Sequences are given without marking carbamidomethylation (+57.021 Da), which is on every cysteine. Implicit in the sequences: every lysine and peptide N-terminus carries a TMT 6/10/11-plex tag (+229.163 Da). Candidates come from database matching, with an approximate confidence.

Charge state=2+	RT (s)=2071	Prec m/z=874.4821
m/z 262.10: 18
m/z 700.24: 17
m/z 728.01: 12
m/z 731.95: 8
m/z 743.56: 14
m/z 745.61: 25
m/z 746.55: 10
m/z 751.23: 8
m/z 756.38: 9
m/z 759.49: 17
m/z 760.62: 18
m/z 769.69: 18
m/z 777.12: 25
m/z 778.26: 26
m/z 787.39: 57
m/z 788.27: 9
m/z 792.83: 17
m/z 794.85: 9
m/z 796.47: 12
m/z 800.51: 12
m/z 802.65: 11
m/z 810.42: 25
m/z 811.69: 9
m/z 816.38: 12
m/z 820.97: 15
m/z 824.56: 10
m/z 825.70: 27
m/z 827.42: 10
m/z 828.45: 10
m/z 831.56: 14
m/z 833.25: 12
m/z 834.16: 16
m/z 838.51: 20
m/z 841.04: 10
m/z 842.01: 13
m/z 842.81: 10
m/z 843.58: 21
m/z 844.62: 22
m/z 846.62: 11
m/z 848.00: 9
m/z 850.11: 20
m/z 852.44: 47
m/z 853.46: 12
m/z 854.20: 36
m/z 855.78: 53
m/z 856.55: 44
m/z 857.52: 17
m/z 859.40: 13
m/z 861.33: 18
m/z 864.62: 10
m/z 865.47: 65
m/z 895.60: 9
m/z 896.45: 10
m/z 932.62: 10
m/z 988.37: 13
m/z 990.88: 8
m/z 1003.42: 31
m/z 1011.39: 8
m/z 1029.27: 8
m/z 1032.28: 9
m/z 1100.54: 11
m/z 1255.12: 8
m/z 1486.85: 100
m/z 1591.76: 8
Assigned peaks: 262.10 [y2]; 777.12 [y7]; 1003.42 [y9]; 745.61 [b3]; 1100.54 [b6]; 1486.85 [b10]; 787.39 [b11(2+)]; 824.56 [b4-18]; 865.47 [precursor-18(2+)]; 746.55 [b3+i]
Putative IDs:
- TGKPEEASLDSR: 95%
Chemical formula: C68[13C]8H128N18[15N]2O26; Calculated mass: 1746.9518 Da; Mass error: -1.2 ppm; Intensity explained: 29%; Bond coverage: 5 of 11; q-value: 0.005; Source protein: Replication termination factor 2 (RTF2, Q9BY42); Location: 225-236; Taxon: Homo sapiens; Residues the ladder does not order: T1-K3, P4-E5, A7-D10

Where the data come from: The specimen is from Homo sapiens. Sample details: fraction: 17. The digestion used trypsin. Data were collected with CID fragmentation on Orbitrap Fusion Lumos. Low-resolution MS/MS; allow 0.5 m/z on fragment masses.